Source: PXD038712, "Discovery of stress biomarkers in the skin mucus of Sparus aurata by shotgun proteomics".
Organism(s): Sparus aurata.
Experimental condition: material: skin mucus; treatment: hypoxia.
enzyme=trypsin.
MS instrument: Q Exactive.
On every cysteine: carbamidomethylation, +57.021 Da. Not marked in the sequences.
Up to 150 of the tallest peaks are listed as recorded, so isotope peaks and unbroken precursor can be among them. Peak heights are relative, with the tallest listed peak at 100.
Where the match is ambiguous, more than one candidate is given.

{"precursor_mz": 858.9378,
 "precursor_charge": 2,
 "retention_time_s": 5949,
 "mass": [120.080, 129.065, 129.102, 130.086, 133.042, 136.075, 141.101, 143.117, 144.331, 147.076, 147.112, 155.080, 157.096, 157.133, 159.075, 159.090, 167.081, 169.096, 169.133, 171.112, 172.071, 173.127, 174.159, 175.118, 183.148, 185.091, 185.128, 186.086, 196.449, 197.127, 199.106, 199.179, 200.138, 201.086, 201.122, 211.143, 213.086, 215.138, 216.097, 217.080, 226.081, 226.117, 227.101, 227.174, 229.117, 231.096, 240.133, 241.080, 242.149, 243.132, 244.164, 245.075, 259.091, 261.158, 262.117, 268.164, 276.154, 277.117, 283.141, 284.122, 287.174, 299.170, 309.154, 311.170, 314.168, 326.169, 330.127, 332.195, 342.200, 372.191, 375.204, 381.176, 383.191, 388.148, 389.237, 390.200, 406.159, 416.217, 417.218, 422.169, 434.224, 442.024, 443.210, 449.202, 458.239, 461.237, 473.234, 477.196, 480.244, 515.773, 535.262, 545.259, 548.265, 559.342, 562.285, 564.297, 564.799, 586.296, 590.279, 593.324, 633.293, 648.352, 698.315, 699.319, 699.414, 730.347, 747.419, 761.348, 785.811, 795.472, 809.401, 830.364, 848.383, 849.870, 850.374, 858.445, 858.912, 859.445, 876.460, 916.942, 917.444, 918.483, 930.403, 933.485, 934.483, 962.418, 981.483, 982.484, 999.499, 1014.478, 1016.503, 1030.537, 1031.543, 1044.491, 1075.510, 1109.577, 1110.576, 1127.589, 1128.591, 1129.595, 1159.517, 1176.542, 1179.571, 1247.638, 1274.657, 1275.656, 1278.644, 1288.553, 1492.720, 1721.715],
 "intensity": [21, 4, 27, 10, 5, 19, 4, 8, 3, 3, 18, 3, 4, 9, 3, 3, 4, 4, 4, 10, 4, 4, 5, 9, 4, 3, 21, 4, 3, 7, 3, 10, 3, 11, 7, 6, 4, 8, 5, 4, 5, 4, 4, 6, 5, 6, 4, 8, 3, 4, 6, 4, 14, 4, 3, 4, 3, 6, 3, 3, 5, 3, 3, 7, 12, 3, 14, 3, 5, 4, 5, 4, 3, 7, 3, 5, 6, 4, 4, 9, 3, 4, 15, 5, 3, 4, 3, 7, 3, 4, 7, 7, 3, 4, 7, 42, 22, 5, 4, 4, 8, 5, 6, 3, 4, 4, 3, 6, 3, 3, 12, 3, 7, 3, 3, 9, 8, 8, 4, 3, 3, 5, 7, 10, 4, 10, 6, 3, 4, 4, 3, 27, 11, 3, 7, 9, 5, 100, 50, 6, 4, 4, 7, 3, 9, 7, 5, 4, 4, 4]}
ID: LAEEFPPGEVLTDTAK, very strong, 99%
PTMs: none
Chemical formula: C77H121N17O27
Precursor mass error: -0.4 ppm
Cleavages seen: 11 of 15
From protein: non-specific serine/threonine protein kinase (VRK1, A0A671XG79)
Observed mass: 1715.861 Da
Fragment ions: 147.11 [y1 +K] | 434.22 [y4 +DTA] | 648.35 [y6 +LT] | 747.42 [y7 +V] | 876.46 [y8 +E] | 933.49 [y9 +G] | 1030.54 [y10 +P] | 515.77 [y10++] | 1127.59 [y11 +P] | 564.30 [y11++] | 1274.66 [y12 +F] | 185.13 [b2 +LA] | 314.17 [b3 +E] | 443.21 [b4 +E] | 590.28 [b5 +F] | 129.10 [y1-H2O] | 130.09 [y1-NH3] | 200.14 [y2-H2O] | 201.12 [y2-NH3] | 458.24 [y9-H2O++] | 1109.58 [y11-H2O] | 157.13 [a2] | 562.29 [a5] | 155.08 [PG internal] | 197.13 [LT-H2O internal] | 201.09 [AE internal] | 215.14 [LT internal] | 217.08 [TD internal] | 229.12 [EV internal] | 231.10 [EE-CO internal] | 241.08 [EE-H2O internal] | 259.09 [EE internal] | 277.12 [EF internal] | 284.12 [PGE internal] | 330.13 [AEE internal] | 342.20 [EVL internal] | 381.18 [PPGE internal] | 383.19 [PGEV internal] | 388.15 [EEF-H2O internal] | 406.16 [EEF internal] | 477.20 [AEEF internal] | 480.24 [PPGEV internal] | 593.32 [PPGEVL internal] | 120.08 [imm. F] | 564.80 [y11++ 13C] | 934.48 [y9 13C] | 1031.54 [y10 13C] | 1110.58 [y11-H2O 13C] | 1128.59 [y11 13C] | 1129.60 [y11 13C2] | 1275.66 [y12 13C]